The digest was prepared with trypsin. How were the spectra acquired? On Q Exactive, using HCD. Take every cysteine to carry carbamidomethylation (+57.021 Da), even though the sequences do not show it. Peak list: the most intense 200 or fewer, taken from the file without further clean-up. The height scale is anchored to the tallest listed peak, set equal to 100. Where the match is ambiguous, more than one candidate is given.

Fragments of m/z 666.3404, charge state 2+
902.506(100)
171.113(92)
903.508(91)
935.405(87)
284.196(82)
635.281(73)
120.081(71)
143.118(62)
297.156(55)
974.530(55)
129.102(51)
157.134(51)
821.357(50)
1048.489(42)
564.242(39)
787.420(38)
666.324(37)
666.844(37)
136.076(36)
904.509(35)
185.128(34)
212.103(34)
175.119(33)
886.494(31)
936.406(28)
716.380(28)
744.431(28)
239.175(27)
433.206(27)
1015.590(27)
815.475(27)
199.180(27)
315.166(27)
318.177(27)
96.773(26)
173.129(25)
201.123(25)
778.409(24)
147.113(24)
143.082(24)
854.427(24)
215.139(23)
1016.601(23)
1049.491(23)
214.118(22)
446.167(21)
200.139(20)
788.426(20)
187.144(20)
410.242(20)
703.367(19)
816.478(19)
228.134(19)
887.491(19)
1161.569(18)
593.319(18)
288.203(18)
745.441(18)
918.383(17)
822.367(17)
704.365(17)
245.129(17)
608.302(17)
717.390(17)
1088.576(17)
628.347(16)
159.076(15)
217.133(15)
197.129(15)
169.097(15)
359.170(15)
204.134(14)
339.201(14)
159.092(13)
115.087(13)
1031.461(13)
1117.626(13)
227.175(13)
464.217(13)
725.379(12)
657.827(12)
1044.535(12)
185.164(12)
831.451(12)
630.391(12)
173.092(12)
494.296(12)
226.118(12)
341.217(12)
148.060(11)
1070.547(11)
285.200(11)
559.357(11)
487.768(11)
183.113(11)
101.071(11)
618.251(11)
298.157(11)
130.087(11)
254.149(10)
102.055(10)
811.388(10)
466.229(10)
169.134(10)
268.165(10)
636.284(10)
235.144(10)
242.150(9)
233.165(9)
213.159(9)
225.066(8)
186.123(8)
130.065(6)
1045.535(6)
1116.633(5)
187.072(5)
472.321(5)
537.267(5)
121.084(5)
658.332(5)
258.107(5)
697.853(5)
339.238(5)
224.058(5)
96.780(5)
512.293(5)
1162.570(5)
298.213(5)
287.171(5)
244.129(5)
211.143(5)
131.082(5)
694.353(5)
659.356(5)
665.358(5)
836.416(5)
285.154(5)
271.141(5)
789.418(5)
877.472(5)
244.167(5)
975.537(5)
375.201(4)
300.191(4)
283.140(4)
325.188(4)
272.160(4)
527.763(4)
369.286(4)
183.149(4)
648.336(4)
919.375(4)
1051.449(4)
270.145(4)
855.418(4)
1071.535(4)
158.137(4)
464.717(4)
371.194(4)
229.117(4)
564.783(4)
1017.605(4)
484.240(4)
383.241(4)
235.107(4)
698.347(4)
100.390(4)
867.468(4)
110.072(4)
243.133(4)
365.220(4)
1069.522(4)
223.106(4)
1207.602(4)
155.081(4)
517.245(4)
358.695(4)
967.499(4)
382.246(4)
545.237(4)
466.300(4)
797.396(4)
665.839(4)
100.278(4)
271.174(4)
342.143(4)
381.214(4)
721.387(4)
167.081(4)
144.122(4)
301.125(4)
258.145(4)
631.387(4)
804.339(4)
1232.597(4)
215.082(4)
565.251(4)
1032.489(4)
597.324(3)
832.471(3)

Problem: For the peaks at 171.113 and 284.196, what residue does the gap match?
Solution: gap=113.083; residue=leucine or isoleucine (L/I); residue mass=113.084

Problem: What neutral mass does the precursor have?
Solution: (m/z − 1.00728) × 2 = 1330.666 Da.

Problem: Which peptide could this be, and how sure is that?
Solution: {"VALLNWAMDNGK": "99%"}

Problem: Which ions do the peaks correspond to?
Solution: 147.113 y(1)+ +K, 204.134 y(2)+ +G, 318.177 y(3)+ +N, 433.206 y(4)+ +D, 564.242 y(5)+ +M, 635.281 y(6)+ +A, 821.357 y(7)+ +W, 935.405 y(8)+ +N, 1048.489 y(9)+ +L, 1161.569 y(10)+ +L, 1232.597 y(11)+ +A, 171.113 b(2)+ +VA, 284.196 b(3)+ +L, 129.102 y(1)-H2O+, 130.087 y(1)-NH3+, 186.123 y(2)-H2O+, 618.251 y(6)-NH3+, 804.339 y(7)-NH3+, 918.383 y(8)-NH3+, 1031.461 y(9)-NH3+, 608.302 y(11)-NH3++, 494.296 b(5)-NH3+, 143.118 a(2)+, 657.827 precursor-NH3++, 298.213 int ALL, 341.217 int LLN, 159.092 W immonium, 144.122 a(2)+ iso1, 285.200 b(3)+ iso1, 636.284 y(6)+ iso1, 658.332 precursor-NH3++ iso1, 822.367 y(7)+ iso1, 936.406 y(8)+ iso1, 1049.491 y(9)+ iso1, 1162.570 y(10)+ iso1
Likely interfering peptide: AAATISANASAIIR/2 at m/z 665.38, with 143.082 b(2)+, 175.119 y(1)+, 214.118 b(3)+, 288.203 y(2)+, 315.166 b(4)+, 472.321 y(4)+, 559.357 y(5)+, 630.391 y(6)+, 744.431 y(7)+, 815.475 y(8)+, 902.506 y(9)+, 1015.590 y(10)+, 1116.633 y(11)+